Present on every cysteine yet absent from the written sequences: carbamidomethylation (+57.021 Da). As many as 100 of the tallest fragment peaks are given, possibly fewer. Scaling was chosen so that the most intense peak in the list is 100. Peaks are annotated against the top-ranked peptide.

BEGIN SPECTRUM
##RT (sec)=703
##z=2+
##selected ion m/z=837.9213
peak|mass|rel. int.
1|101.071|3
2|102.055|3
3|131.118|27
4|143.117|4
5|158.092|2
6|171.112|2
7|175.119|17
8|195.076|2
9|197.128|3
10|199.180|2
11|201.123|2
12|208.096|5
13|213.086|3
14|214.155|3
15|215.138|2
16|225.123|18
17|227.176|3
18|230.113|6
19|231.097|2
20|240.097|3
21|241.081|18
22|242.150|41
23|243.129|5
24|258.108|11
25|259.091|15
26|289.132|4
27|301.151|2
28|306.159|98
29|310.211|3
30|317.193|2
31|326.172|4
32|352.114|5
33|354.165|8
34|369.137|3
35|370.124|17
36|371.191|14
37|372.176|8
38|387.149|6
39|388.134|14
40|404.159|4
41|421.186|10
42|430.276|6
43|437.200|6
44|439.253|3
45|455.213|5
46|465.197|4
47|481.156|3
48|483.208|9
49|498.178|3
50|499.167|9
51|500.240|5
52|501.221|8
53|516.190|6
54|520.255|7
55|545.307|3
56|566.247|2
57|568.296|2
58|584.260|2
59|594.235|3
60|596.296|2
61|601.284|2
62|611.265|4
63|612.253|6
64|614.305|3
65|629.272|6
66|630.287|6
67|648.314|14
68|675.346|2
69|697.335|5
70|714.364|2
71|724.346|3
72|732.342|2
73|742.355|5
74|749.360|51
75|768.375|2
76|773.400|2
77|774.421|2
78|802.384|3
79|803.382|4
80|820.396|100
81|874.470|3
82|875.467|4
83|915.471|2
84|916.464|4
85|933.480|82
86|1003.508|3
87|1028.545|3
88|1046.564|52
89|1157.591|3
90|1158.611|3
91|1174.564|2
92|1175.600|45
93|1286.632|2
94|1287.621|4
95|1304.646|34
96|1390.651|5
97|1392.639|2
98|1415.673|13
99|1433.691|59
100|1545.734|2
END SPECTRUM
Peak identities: 175.119 -> y1+; 306.159 -> y2+; 421.186 -> y3+; 520.255 -> y4+; 648.314 -> y5+; 749.360 -> y6+; 820.396 -> y7+; 933.480 -> y8+; 1046.564 -> y9+; 1175.600 -> y10+; 1304.646 -> y11+; 1433.691 -> y12+; 242.150 -> b2+; 371.191 -> b3+; 629.272 -> b5+; 742.355 -> b6+; 158.092 -> y1-NH3+; 289.132 -> y2-NH3+; 404.159 -> y3-NH3+; 802.384 -> y7-H2O+; 915.471 -> y8-H2O+; 1028.545 -> y9-H2O+; 1157.591 -> y10-H2O+; 1286.632 -> y11-H2O+; 1287.621 -> y11-NH3+; 1415.673 -> y12-H2O+; 225.123 -> b2-NH3+; 354.165 -> b3-NH3+; 483.208 -> b4-NH3+; 611.265 -> b5-H2O+; 612.253 -> b5-NH3+; 724.346 -> b6-H2O+; 214.155 -> a2+; 601.284 -> a5+; 714.364 -> a6+; 199.180 -> int(LL-CO); 227.176 -> int(LL); 230.113 -> int(TQ); 231.097 -> int(EE-CO); 240.097 -> int(QE-H2O); 241.081 -> int(EE-H2O); 258.108 -> int(QE); 259.091 -> int(EE); 301.151 -> int(ATQ); 369.137 -> int(QEE-H2O); 370.124 -> int(EEE-H2O); 372.176 -> int(EEL); 387.149 -> int(QEE); 388.134 -> int(EEE); 501.221 -> int(EEEL); 516.190 -> int(QEEE); 101.071 -> Imm-Q; 102.055 -> Imm-E
Call: LQEEELLATQVDMR, probability 50% or LQEEEILATQVDMR, probability 50%
The I/L forms fit the peaks equally well.
Observed mass: 1673.828 Da

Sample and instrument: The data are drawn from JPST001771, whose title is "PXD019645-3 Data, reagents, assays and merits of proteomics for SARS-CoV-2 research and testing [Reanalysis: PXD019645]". Recorded for this sample: material: cells. Protein digestion was performed with trypsin. Instrument used: Orbitrap Fusion Lumos.